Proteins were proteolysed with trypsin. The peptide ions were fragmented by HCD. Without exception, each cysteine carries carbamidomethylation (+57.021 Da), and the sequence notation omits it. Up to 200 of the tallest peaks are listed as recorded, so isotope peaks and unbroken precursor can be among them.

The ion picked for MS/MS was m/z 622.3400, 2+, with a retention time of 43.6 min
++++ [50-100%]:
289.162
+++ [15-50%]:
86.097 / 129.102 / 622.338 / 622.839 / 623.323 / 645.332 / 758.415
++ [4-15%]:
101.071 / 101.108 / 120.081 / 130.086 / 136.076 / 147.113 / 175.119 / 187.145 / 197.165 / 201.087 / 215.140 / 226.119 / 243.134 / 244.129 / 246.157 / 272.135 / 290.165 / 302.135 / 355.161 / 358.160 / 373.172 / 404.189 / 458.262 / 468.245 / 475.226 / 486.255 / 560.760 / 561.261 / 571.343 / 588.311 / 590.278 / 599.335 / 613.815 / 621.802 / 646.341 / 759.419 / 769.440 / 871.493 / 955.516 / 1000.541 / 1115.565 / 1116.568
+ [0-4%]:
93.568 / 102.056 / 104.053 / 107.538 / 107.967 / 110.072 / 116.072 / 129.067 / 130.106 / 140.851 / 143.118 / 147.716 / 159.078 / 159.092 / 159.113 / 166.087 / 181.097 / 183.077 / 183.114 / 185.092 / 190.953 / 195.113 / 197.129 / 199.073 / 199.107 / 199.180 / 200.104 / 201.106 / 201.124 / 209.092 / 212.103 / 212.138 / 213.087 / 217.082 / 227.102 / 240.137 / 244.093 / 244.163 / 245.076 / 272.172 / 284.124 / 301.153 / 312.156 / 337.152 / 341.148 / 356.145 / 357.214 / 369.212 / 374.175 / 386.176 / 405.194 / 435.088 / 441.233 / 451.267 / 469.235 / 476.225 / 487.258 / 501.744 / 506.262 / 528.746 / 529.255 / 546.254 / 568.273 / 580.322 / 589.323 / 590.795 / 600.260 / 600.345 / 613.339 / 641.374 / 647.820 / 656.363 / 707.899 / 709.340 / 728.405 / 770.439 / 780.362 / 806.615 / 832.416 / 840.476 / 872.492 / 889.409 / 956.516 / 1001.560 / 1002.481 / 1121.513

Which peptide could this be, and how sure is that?
KDEILGIAN[Deamidated]NR (confident, 99%)

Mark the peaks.
Imm-L/I (86.10) | a1 (101.11) | Imm-E (102.06) | y1 (175.12) | internal EI-CO (215.14) | internal DE-CO (217.08) | b2-H2O (226.12) | b2-NH3 (227.10) | internal EI (243.13) | b2 (244.13) | internal DE (245.08) | y2-NH3 (272.14) | y2 (289.16) | y2 iso1 (290.17) | b3-H2O (355.16) | b3-NH3 (356.15) | internal DEI (358.16) | b3 (373.17) | b3 iso1 (374.18) | y3-H2O (386.18) | y3 (404.19) | y3 iso1 (405.19) | a4 (458.26) | b4-H2O (468.25) | b4-NH3 (469.24) | y4 (475.23) | y4 iso1 (476.23) | b4 (486.26) | b4 iso1 (487.26) | a5 (571.34) | y5 (588.31) | b5 (599.34) | precursor-NH3 2+ (613.82) | precursor 2+ (622.34) | precursor 2+ iso1 (622.84) | y6 (645.33) | y6 iso1 (646.34) | b6 (656.36) | y7 (758.42) | y7 iso1 (759.42) | b7 (769.44) | b7 iso1 (770.44) | b8 (840.48) | y8 (871.49) | y8 iso1 (872.49) | b9 (955.52) | b9 iso1 (956.52) | y9 (1000.54) | y10 (1115.57) | y10 iso1 (1116.57)

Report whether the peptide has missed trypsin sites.
1: after K1.

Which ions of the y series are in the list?
y1, y2, y3, y4, y5, y6, y7, y8, y9 and y10.